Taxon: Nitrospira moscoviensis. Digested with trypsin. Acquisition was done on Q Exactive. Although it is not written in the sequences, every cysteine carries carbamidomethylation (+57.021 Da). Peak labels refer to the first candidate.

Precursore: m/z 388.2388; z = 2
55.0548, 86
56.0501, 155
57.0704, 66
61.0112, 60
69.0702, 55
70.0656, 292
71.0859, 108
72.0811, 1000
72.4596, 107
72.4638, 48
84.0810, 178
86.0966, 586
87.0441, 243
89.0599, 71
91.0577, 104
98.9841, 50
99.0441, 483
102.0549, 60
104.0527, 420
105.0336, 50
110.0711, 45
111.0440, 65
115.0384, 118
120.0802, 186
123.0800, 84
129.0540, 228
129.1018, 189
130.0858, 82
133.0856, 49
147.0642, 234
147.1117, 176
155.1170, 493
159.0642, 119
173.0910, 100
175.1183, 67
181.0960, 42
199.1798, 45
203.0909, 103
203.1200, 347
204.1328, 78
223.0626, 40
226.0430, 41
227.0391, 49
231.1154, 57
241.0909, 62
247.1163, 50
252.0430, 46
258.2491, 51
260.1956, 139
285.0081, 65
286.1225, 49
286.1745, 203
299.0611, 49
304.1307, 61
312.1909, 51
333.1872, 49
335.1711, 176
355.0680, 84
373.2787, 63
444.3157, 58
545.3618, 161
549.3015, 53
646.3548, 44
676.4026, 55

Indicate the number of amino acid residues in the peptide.
7 amino acid residues.

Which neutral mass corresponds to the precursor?
The neutral mass is 774.463 Da, from (m/z − 1.00728) × 2.

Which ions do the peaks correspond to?
ion	m/z
immonium V	72.0811
immonium L/I	86.0966
immonium M	104.0527
a2	203.1200
internal TAL	286.1745
y1-H2O	129.1018
immonium K-NH3	84.0810
y1	147.1117
y5	545.3618
y2	260.1956
y1-NH3	130.0858
y3	373.2787
internal MTA	304.1307
y4	444.3157
b2	231.1154
y6	676.4026
internal MTA-H2O	286.1225

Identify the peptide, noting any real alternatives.
VMTALLK
ID confidence: very strong
Next best: none close

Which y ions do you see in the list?
y1, y2, y3, y4, y5 and y6.